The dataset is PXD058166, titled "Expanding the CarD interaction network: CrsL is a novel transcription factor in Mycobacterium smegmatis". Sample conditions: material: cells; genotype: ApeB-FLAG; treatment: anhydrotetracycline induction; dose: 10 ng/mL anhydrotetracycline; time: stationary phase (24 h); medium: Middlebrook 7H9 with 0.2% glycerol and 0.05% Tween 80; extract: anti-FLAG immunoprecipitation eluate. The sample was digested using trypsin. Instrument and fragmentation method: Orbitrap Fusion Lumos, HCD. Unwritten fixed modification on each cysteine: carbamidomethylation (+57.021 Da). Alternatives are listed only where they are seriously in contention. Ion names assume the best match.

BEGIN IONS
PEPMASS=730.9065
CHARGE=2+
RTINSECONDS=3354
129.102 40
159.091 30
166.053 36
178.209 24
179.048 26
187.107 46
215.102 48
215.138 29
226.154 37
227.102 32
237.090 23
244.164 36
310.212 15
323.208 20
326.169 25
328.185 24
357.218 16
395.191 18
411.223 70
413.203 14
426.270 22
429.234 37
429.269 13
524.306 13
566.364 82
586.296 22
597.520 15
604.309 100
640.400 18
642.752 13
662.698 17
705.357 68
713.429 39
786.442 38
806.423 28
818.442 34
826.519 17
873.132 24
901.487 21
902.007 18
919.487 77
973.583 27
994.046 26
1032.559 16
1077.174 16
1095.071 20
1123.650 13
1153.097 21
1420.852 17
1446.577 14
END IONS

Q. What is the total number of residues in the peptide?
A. Length: 13 residues.

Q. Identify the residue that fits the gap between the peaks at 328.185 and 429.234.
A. A gap of 101.049 fits threonine (T), residue mass 101.048.

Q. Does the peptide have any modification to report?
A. No modification to report.

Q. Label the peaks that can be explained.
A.
179.05: y1
604.31: y5
705.36: y6
818.44: y7
919.49: y8
215.10: b2
328.19: b3
429.23: b4
586.30: y5-18
411.22: b4-18
524.31: b5-18
187.11: a2
215.14: internal LT
226.15: internal PK
426.27: internal TPKV
429.27: internal LTIT

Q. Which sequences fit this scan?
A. DVLTITLTPKVTC
Confidence: 0.99

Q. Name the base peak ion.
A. The ion y5 accounts for m/z 604.309: the last 5 residues (PKVTC), charge 1+.

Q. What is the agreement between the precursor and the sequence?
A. A theoretical m/z of 730.9051 puts the error at +1.9 ppm.